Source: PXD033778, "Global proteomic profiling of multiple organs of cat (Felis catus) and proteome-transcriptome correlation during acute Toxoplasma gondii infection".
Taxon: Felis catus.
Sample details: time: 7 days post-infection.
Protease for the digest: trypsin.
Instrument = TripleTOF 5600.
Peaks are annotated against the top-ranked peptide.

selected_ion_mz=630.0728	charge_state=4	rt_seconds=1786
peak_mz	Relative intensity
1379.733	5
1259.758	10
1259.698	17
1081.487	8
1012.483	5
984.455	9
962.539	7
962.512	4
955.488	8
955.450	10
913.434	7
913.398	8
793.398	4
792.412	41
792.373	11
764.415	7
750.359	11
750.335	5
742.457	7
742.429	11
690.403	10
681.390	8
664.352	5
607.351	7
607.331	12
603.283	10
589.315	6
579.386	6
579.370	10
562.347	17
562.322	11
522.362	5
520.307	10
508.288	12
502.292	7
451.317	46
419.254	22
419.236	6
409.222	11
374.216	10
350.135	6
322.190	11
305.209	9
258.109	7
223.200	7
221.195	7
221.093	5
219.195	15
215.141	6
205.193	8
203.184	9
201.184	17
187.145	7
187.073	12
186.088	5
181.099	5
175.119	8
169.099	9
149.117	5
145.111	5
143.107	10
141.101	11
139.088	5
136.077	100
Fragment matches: 451.317 y1 +K[+304.2054], 579.370 y2 +Q, 742.429 y3 +Y, 962.512 y5 +GY, 419.254 b1 +[+304.2054]-N, 520.307 b2 +T, 607.331 b3 +S, 664.352 b4 +G, 792.412 b5 +Q, 955.488 b6 +Y, 1012.483 b7 +G, 562.347 y2-NH3, 502.292 b2-H2O, 589.315 b3-H2O, 764.415 a5, 186.088 int GQ, 350.135 int YGE, 136.077 immonium Y, 305.209 intact tag
Rank 1: [+304.2054]-NTSGQYGEATLEGYYQK[+304.2054] - near certain
Modifications: an iTRAQ 8-plex tag on the N-terminus and an iTRAQ 8-plex tag on K17 | Calculated mass: 2516.2645 Da | Precursor error: -0.9 ppm | Explained intensity: 47% | Bond coverage: 11 of 16 | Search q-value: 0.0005 | Protein's organism: Felis catus | Residues whose order the peaks leave open: E8-E12, G13-Y14